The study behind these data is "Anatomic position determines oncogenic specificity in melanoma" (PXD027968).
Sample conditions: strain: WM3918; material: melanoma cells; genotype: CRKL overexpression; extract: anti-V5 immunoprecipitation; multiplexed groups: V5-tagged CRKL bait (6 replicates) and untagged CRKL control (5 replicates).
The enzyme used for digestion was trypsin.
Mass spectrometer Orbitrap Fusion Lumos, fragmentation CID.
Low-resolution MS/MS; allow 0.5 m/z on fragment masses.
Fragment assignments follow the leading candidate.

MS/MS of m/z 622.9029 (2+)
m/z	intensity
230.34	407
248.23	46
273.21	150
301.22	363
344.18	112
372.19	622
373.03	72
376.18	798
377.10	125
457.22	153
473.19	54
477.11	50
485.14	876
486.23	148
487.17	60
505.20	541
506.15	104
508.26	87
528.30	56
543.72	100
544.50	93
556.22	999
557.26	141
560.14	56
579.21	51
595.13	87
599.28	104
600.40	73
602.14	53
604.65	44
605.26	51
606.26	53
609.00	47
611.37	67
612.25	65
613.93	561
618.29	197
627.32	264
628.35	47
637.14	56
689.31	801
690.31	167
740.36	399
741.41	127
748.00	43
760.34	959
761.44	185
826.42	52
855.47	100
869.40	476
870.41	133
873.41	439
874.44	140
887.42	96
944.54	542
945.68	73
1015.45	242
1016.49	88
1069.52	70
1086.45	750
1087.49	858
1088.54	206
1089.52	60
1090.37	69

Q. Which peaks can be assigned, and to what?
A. y1 (376.18) | y2 (505.20) | y3 (618.29) | y4 (689.31) | y5 (760.34) | y6 (873.41) | y7 (944.54) | b1 (301.22) | b2 (372.19) | b3 (485.14) | b4 (556.22) | b5 (627.32) | b6 (740.36) | b7 (869.40) | y6-18 (855.47) | a1 (273.21) | a2 (344.18) | a3 (457.22) | a4 (528.30) | a5 (599.28) | p-18^2 (613.93) | b2 isotope (373.03) | y1 isotope (377.10) | b3 isotope (486.23) | y2 isotope (506.15) | b4 isotope (557.26) | b5 isotope (628.35) | y4 isotope (690.31) | b6 isotope (741.41) | y5 isotope (761.44) | b7 isotope (870.41) | y6 isotope (874.44) | y7 isotope (945.68)

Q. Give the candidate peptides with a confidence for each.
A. (+229.16)-AALAALEK(+229.16)
Probability: 99%
Other possibilities: n/a

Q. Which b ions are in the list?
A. b1, b2, b3, b4, b5, b6 and b7.